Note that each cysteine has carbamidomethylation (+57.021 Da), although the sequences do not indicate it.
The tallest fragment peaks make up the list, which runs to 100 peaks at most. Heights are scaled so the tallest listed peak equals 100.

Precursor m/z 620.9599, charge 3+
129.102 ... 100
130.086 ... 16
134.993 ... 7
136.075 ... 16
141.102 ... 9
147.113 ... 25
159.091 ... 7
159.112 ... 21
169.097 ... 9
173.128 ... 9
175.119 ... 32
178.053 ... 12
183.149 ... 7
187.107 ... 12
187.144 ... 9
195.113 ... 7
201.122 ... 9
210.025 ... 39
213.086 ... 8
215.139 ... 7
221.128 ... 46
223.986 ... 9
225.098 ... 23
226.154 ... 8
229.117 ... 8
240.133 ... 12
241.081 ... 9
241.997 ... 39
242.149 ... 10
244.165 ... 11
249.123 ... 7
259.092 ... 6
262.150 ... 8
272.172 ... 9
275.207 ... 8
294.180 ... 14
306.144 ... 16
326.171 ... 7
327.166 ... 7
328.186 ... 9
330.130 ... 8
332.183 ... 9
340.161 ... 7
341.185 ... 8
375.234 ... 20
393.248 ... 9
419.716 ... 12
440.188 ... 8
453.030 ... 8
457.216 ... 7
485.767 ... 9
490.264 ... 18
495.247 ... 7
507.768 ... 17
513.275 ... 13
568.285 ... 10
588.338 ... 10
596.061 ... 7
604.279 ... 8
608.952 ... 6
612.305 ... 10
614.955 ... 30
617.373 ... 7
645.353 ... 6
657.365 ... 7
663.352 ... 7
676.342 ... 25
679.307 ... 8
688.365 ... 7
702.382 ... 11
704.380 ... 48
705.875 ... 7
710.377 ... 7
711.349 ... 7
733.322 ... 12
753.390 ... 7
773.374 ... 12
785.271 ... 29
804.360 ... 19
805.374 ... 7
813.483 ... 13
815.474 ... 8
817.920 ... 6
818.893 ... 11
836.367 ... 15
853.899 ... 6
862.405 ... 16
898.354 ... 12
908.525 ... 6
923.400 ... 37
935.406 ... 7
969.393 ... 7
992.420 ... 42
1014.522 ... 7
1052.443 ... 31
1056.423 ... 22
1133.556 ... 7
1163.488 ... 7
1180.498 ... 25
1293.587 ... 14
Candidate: HSSQKLQESCWDLSR
Match confidence: confident
Mods: only the fixed ones; Protein's organism: Mus musculus; Neutral mass: 1859.858 Da; Residues the ladder does not order: S3-Q4
Annotation:
m/z 159.091: imm(W)
m/z 175.119: y1
m/z 225.098: b2
m/z 262.150: y2
m/z 332.183: b6-H2O^2
m/z 341.185: b6^2
m/z 375.234: y3
m/z 440.188: b4
m/z 490.264: y4
m/z 568.285: b5
m/z 614.955: parent-H2O^3
m/z 663.352: b6-H2O
m/z 676.342: y5
m/z 711.349: y11^2
m/z 818.893: y13^2
m/z 836.367: y6
m/z 853.899: y14-NH3^2
m/z 862.405: y14^2
m/z 923.400: y7
m/z 1052.443: y8
m/z 1180.498: y9
m/z 1293.587: y10

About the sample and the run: Source organism: Mus musculus. Experimental condition: strain: E14TG2a embryonic stem cells; material: nuclear extract; genotype: 3xHA-E2F6 expressing; treatment: anti-HA immunoprecipitation. The peptides were measured on Q Exactive Plus.